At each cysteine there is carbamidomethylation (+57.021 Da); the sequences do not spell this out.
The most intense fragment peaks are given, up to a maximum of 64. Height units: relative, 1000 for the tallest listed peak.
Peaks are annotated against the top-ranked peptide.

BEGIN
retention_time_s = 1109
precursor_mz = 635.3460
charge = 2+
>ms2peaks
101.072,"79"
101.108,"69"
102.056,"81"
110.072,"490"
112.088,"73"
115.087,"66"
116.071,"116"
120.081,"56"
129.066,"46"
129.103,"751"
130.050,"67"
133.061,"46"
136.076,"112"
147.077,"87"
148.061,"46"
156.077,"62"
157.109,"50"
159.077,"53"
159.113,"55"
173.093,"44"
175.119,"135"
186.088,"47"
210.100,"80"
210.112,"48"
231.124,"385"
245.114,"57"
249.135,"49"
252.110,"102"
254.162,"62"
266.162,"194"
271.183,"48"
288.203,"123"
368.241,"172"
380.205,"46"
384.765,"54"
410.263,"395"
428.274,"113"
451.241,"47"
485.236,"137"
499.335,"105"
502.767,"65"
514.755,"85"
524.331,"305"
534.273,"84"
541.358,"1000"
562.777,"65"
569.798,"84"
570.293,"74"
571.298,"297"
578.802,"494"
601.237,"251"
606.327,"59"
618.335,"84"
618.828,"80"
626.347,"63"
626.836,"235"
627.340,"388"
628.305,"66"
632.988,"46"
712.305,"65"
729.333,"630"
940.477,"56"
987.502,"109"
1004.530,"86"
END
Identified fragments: {"y4": 541.358, "b6": 729.333, "imm. H": 110.072, "int(PRR)": 410.263, "y4-NH3": 524.331, "y9^2": 571.298, "precursor-NH3^2": 626.836, "b2": 266.162, "y2": 288.203, "imm. Y": 136.076, "y8-NH3": 987.502, "int(HN)": 252.110, "y8": 1004.530, "b9^2": 569.798, "imm. R-NH3": 112.088, "a1": 101.108, "b6-NH3": 712.305, "y8^2": 502.767, "int(PR)": 254.162, "b2-NH3": 249.135, "b4": 451.241, "int(NA)": 186.088, "b3": 380.205}
Candidates, best first:
1. KHNAYDPRRL, firm
Modified residues: none
Monoisotopic mass: 1268.6738 Da
Error: +2.9 ppm
Matched intensity: 49%
Backbone bonds with an ion: 7 of 9
Peptide ends: one end was not made by the enzyme
Residues the ladder does not order: Y5-D6, P7-R8

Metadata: The specimen is from Macrostomum lignano. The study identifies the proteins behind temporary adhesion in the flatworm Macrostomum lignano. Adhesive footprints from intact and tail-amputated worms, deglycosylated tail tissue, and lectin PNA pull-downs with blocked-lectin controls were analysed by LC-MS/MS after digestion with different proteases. Digested with Lys-N. Data were collected with HCD fragmentation on Q Exactive.